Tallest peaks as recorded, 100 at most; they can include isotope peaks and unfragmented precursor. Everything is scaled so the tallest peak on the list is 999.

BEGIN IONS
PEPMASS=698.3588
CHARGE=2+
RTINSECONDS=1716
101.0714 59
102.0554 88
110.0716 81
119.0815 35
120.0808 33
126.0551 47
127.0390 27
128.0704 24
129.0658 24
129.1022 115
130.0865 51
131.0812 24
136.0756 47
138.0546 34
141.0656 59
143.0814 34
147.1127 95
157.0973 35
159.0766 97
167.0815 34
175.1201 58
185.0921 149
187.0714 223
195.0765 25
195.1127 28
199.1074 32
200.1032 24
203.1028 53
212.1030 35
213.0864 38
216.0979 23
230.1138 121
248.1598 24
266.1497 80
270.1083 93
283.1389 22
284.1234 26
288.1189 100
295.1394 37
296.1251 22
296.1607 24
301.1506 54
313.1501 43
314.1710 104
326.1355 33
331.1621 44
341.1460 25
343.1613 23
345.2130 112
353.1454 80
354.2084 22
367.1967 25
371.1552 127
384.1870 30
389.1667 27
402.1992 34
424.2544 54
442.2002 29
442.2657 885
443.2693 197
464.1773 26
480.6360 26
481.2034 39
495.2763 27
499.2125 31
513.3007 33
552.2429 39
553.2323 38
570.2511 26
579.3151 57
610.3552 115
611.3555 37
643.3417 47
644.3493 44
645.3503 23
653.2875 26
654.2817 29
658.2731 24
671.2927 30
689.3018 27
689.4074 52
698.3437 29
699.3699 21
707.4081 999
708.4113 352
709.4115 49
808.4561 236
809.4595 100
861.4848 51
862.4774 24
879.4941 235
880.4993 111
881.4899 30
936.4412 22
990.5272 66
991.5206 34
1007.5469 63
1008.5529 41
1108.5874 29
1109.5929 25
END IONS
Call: GETTQATPPAPPTK
Est. probability: 99%
Modifications: none
Error: -0.8 ppm
Explained intensity: 76%
Bond coverage: 12 of 13
Protein's organism: Drosophila melanogaster
Stretches of unproven order: G1-E2
Matched peaks: [(101.0714, "imm Q"), (102.0554, "imm E"), (129.1022, "y1-H2O"), (130.0865, "y1-NH3"), (147.1127, "y1"), (159.0766, "a2"), (185.0921, "TT-H2O internal"), (187.0714, "b2"), (195.1127, "PP internal"), (199.1074, "TP internal"), (200.1032, "QA internal"), (203.1028, "TT internal"), (212.1030, "TQ-H2O internal"), (230.1138, "TQ internal"), (248.1598, "y2"), (266.1497, "PPA internal"), (270.1083, "b3-H2O"), (283.1389, "TQA-H2O internal"), (288.1189, "b3"), (296.1607, "TPP internal"), (301.1506, "TQA internal"), (313.1501, "TTQ-H2O internal"), (331.1621, "TTQ internal"), (345.2130, "y3"), (354.2084, "y7²⁺"), (367.1967, "ATPP internal"), (371.1552, "b4-H2O"), (389.1667, "b4"), (402.1992, "TTQA internal"), (424.2544, "y4-H2O"), (442.2657, "y4"), (443.2693, "y4+i"), (495.2763, "y10-H2O²⁺"), (499.2125, "b5-H2O"), (513.3007, "y5"), (570.2511, "b6-H2O"), (610.3552, "y6"), (611.3555, "y6+i"), (671.2927, "b7-H2O"), (707.4081, "y7"), (708.4113, "y7+i"), (709.4115, "y7+2i"), (808.4561, "y8"), (809.4595, "y8+i"), (861.4848, "y9-H2O"), (879.4941, "y9"), (880.4993, "y9+i"), (936.4412, "b10-H2O"), (990.5272, "y10-NH3"), (1007.5469, "y10"), (1008.5529, "y10+i")]

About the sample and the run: Sample: Drosophila melanogaster. Enzymatic digestion was performed using trypsin. The mass spectrometer used was Q Exactive, with HCD as the fragmentation method.